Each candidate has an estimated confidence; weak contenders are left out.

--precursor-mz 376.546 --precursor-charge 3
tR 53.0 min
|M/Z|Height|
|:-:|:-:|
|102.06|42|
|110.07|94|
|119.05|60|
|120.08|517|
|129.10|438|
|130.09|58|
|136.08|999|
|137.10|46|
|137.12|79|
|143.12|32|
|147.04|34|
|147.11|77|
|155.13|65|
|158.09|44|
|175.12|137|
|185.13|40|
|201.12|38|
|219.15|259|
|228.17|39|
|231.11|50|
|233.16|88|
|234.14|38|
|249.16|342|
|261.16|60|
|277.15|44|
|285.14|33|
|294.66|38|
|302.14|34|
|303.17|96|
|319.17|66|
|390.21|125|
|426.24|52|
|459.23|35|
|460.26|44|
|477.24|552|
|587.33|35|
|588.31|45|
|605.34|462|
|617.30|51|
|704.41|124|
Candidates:
  YIFVKSAGSR, probability 99%
Mods: none | Elemental formula: C52H82N14O14 | Calculated mass: 1126.6135 Da | Share of listed intensity explained: 71% | Cleavages seen: 7 of 9 | Measured neutral mass: 1126.616 Da
Fragment assignments:
* 120.08 = F immonium
* 136.08 = Y immonium
* 158.09 = y1-NH3
* 175.12 = y1
* 228.17 = internal VK
* 233.16 = internal IF-CO
* 249.16 = a2
* 261.16 = internal IF
* 277.15 = b2
* 294.66 = y6-NH3^2
* 302.14 = y3-NH3
* 303.17 = y6^2
* 319.17 = y3
* 390.21 = y4
* 426.24 = y8^2
* 459.23 = y5-H2O
* 477.24 = y5
* 587.33 = y6-H2O
* 588.31 = y6-NH3
* 605.34 = y6
* 704.41 = y7

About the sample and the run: The biological source of the sample is Homo sapiens. Sample conditions: material: breast tumour tissue (FFPE) spiked with super-SILAC mix. Digestion: trypsin. Fragmentation technique: HCD.